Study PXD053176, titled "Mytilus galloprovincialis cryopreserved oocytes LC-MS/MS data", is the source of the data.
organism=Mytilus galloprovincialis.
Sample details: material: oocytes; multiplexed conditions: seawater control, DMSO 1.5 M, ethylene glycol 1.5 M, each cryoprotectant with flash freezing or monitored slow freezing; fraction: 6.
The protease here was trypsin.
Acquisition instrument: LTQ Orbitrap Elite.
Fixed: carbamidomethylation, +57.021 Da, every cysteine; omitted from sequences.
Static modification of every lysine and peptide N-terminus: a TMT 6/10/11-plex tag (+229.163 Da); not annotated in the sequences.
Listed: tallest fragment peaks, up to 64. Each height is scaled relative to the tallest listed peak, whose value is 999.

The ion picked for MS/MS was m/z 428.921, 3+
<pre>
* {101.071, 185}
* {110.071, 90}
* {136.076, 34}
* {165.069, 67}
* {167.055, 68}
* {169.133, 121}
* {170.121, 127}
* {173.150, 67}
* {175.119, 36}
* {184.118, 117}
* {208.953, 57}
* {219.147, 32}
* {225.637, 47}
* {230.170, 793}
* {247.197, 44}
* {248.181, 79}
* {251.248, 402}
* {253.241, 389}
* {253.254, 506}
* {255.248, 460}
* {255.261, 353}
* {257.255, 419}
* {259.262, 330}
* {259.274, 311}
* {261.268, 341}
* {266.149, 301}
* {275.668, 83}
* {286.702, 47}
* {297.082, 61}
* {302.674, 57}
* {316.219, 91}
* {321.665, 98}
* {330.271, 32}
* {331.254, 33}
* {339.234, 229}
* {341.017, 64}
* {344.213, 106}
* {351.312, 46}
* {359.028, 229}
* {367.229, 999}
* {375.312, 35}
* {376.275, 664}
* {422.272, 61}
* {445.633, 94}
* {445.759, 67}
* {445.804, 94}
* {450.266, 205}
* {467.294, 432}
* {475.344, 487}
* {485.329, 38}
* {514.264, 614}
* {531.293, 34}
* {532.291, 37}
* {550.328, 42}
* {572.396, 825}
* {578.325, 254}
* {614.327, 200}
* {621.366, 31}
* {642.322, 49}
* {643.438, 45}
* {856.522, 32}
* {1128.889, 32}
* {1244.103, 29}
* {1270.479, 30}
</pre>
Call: HM(+15.99)QAPVK
Est. probability: 99%
Monoisotopic mass: 1283.7426 Da
Explained intensity: 48%
Bonds covered: 6 of 6
Organism: Mytilus galloprovincialis
Precursor neutral mass: 1283.741 Da
Order not shown by the fragments: none
Explained peaks:
- 101.071: Q immonium
- 110.071: H immonium
- 184.118: b(1) 2+
- 230.170: tag ion
- 286.702: y(3) 2+
- 321.665: b(3) 2+
- 339.234: a(1)
- 367.229: b(1)
- 376.275: y(1)
- 450.266: b(2)-CH4SO
- 475.344: y(2)
- 514.264: b(2)
- 572.396: y(3)
- 578.325: b(3)-CH4SO
- 614.327: a(3)
- 642.322: b(3)
- 643.438: y(4)